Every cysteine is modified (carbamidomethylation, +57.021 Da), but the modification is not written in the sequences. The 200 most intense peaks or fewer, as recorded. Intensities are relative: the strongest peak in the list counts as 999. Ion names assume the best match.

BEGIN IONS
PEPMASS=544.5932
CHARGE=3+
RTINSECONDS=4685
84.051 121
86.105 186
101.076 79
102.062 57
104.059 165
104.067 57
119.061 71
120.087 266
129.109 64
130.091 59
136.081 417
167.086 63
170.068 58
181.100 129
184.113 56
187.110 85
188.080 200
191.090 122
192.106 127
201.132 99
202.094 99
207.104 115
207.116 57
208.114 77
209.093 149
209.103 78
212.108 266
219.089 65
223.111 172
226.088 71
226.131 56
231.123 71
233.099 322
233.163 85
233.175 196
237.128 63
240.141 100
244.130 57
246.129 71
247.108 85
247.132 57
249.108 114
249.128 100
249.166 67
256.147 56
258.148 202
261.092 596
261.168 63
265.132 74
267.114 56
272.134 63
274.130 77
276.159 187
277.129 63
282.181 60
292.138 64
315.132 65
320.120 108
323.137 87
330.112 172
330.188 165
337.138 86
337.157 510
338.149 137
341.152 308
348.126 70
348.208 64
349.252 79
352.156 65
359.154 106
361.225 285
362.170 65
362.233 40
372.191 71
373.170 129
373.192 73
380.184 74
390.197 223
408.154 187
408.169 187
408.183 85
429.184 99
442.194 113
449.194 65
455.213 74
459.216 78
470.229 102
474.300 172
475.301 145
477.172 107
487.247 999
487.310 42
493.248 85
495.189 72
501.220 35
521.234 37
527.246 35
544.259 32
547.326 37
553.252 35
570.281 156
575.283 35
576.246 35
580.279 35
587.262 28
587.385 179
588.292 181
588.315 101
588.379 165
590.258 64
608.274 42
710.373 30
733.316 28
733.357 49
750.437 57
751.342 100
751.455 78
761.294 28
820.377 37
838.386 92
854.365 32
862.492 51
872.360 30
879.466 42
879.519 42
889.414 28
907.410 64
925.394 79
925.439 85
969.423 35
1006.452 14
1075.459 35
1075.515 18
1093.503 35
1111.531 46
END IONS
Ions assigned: y2 at 276.159, y3 at 390.197, y4 at 487.247, y4(2+) at 244.130, y5 at 588.292, y6 at 751.342, y7 at 838.386, y8 at 925.439, y10 at 1111.531, b2 at 261.092, b3 at 408.154, b4 at 521.234, b5 at 608.274, y1-NH3 at 130.091, y2-H2O at 258.148, y3-H2O at 372.191, y3-NH3 at 373.170, y4-NH3 at 470.229, y5-H2O at 570.281, y6-H2O at 733.357, y7-H2O at 820.377, y8-H2O at 907.410, y9-H2O at 1006.452, y10-H2O at 1093.503, b5-H2O at 590.258, a2 at 233.099, a4 at 493.248, a5 at 580.279, int YTP at 362.170, int TPNE at 442.194, int SYTP at 449.194
Best match: MEFISVSSYTPNEK, probability 99%
Modified residues: none; Chemical formula: C72H110N16O25S; Monoisotopic mass: 1630.7549 Da; Mass error: +1.8 ppm; Share of listed intensity explained: 31%; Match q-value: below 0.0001; Protein: Lon protease (lon, P55995); Position in protein: 497-510; Organism: Helicobacter pylori

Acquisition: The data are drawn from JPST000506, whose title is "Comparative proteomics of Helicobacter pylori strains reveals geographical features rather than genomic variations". Sample conditions: organism: Helicobacter pylori. The proteins were cleaved with trypsin.